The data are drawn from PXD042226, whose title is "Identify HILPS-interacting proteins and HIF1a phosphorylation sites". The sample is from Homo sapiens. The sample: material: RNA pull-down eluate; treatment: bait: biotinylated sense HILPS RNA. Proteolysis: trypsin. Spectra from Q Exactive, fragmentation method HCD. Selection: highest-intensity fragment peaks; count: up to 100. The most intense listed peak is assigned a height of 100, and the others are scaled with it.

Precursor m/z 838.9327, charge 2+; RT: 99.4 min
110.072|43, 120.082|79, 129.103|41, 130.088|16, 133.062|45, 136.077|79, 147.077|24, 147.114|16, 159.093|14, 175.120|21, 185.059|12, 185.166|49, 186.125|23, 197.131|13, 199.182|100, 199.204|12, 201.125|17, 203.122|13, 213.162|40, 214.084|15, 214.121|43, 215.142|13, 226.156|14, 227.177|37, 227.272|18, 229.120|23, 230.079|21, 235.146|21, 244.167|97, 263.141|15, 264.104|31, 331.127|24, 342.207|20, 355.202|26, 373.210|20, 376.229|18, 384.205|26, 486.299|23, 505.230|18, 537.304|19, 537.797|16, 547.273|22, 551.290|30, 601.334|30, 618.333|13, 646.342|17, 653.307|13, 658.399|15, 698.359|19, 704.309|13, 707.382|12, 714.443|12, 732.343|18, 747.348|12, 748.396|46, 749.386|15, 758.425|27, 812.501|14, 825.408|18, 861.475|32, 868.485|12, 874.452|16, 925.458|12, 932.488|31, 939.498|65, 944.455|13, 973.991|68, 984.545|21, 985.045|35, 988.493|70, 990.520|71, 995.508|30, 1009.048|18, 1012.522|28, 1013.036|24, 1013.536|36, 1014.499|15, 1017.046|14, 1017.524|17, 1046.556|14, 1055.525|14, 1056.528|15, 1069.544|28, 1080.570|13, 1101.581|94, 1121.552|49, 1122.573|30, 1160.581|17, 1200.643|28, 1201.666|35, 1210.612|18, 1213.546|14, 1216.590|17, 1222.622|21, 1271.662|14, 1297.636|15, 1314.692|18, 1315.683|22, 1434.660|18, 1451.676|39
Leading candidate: VFHYVLDNLVNVMN (prob. 99%)
Theoretical neutral mass: 1675.8392 Da
Mass error: +6.9 ppm
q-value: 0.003
Species: Homo sapiens
Specificity: one end was not made by the enzyme
Stretches of unproven order: V1-H3, L6-D7
Peak identities:
110.072  immonium H
120.082  immonium F
133.062  y1
136.077  immonium Y
264.104  y2
376.229  internal YVL
384.205  b3
547.273  b4
551.290  b9 2+
646.342  b5
707.382  b12 2+
874.452  b7
988.493  b8
1014.499  y9-NH3
1101.581  b9
1200.643  b10
1314.692  b11